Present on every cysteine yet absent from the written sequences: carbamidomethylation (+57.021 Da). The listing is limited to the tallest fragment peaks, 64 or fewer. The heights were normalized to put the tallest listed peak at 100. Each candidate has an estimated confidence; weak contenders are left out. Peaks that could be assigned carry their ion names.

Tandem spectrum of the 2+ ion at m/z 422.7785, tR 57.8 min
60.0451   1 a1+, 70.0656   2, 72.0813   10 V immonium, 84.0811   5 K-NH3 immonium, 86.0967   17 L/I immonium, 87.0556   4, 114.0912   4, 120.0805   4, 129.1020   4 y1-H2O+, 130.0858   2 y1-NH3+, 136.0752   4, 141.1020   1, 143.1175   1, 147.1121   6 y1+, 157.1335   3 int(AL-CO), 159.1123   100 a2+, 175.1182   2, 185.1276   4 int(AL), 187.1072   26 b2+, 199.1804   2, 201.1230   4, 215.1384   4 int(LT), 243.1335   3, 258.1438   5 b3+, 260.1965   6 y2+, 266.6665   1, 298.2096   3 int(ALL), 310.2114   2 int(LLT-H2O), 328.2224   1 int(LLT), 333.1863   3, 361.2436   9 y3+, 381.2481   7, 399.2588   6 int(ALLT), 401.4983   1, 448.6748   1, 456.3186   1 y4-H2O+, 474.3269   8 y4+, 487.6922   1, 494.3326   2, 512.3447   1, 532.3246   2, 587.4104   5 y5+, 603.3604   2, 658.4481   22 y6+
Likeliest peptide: SVALLTLK (99%)
Modified residues: none; Elemental formula: C39H73N9O11; Explained intensity: 83%; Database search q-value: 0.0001; Protein match: Eukaryotic translation initiation factor 4 gamma 3-like (A0A7M6UG08); Protein positions: 1106-1113

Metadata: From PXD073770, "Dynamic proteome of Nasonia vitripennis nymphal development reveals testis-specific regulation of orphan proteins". In terms of species, the sample is from Nasonia vitripennis. The digestion used trypsin. Tandem mass spectra were obtained on Q Exactive HF.